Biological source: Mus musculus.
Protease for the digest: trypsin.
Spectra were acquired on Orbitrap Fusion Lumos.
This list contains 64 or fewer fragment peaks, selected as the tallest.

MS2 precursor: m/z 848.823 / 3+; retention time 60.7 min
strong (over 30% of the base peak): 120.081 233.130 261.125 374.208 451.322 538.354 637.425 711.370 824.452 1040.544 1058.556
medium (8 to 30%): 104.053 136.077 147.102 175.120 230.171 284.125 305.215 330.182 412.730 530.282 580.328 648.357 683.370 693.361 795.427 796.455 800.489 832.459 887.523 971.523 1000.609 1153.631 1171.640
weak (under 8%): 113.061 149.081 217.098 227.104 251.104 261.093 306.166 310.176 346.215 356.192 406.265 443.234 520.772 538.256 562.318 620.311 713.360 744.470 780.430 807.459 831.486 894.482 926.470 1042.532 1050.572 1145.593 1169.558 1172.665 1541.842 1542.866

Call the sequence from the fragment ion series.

The precursor sits at m/z 848.823 with charge 3+, so the neutral mass is 2543.447 Da.

Stepping through the y ions from the C-terminus, beginning from water plus a proton (19.018):
y1 451.322: +432.304 = K(+304.21)
y2 538.354: +87.032 = S
y3 637.425: +99.071 = V
y4 800.489: +163.064 = Y
y5 887.523: +87.034 = S
y6 1000.609: +113.086 = L/I
Gap from the last y ion to MH+: 1543.85 = residues not identified by this step

Here is the b series, read from the N-terminus and starting from a proton (1.007):
b1 406.265: +405.258 = T with the terminal +304.21
b3 580.328: +174.063 = a mass that would fit S + S
b4 711.370: +131.042 = M
b5 824.452: +113.082 = L/I
b6 971.523: +147.071 = F
b7 1058.556: +87.033 = S
b8 1171.640: +113.084 = L/I

The complement of y 1000.609 lies 373.21 from b 1171.640: residues not identified by this step

Reading, N- to C-terminus: (+304.21)-T<174.063>MLFSL<373.21>LSYVSK(+304.21) (unresolved stretches are given as masses). L stands for leucine or isoleucine, which have the same mass.

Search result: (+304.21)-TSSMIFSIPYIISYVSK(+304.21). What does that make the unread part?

- SS: calculated 174.064, observed 174.063
- PYI: calculated 373.200, observed 373.21
Peptide mass: 2543.421 Da (calculated).

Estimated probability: 90%
Marked peaks:
104.053  imm. M
120.081  imm. F
136.077  imm. Y
233.130  internal-PY-CO
251.104  internal-SY
261.125  internal-PY
305.215  whole tag
374.208  internal-IPY
406.265  b1
451.322  y1
538.354  y2
562.318  b3-H2O
580.328  b3
637.425  y3
683.370  a4
693.361  b4-H2O
711.370  b4
796.455  a5
800.489  y4
824.452  b5
887.523  y5
971.523  b6
1000.609  y6
1040.544  b7-H2O
1058.556  b7
1153.631  b8-H2O
1171.640  b8